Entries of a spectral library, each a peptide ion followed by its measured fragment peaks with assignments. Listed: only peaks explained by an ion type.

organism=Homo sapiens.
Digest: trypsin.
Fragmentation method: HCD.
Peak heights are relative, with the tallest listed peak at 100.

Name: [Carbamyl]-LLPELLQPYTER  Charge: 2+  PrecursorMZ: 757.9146
```
m/z 101.0713 intensiteit 2 = immonium Q
m/z 129.1025 intensiteit 31 = a1
m/z 136.0758 intensiteit 4 = immonium Y
m/z 157.0974 intensiteit 49 = b1
m/z 175.1192 intensiteit 10 = y1
m/z 199.1080 intensiteit 19 = internal PE-CO
m/z 199.1808 intensiteit 3 = internal LL-CO
m/z 211.1448 intensiteit 3 = internal LP
m/z 215.1387 intensiteit 2 = internal EL-CO
m/z 227.1028 intensiteit 61 = internal PE
m/z 227.1749 intensiteit 3 = internal LL
m/z 242.1503 intensiteit 3 = internal LQ
m/z 242.1859 intensiteit 2 = a2
m/z 243.1337 intensiteit 2 = internal EL
m/z 270.1814 intensiteit 14 = b2
m/z 304.1626 intensiteit 4 = y2
m/z 340.1869 intensiteit 65 = internal LPE
m/z 355.2342 intensiteit 3 = internal LLQ
m/z 388.1869 intensiteit 2 = y3-NH3
m/z 405.2091 intensiteit 5 = y3
m/z 453.2709 intensiteit 24 = internal LPEL
m/z 496.2767 intensiteit 7 = b4
m/z 568.2725 intensiteit 2 = y4
m/z 581.3293 intensiteit 17 = internal PELLQ
m/z 609.3605 intensiteit 4 = b5
m/z 614.3228 intensiteit 3 = y10-H2O 2+
m/z 614.8195 intensiteit 4 = y10-NH3 2+
m/z 623.3273 intensiteit 39 = y10 2+
m/z 647.3105 intensiteit 2 = y5-H2O
m/z 648.2994 intensiteit 4 = y5-NH3
m/z 665.3253 intensiteit 100 = y5
m/z 679.8699 intensiteit 2 = y11 2+
m/z 680.3715 intensiteit 3 = y11 2+ iso1
m/z 775.3732 intensiteit 6 = y6-H2O
m/z 776.3590 intensiteit 10 = y6-NH3
m/z 793.3839 intensiteit 51 = y6
m/z 906.4682 intensiteit 47 = y7
m/z 1002.5256 intensiteit 2 = y8-NH3
m/z 1019.5519 intensiteit 34 = y8
m/z 1148.5956 intensiteit 16 = y9
m/z 1228.6212 intensiteit 2 = y10-NH3
m/z 1245.6481 intensiteit 74 = y10
m/z 1358.7301 intensiteit 2 = y11
```
Est. probability: 99%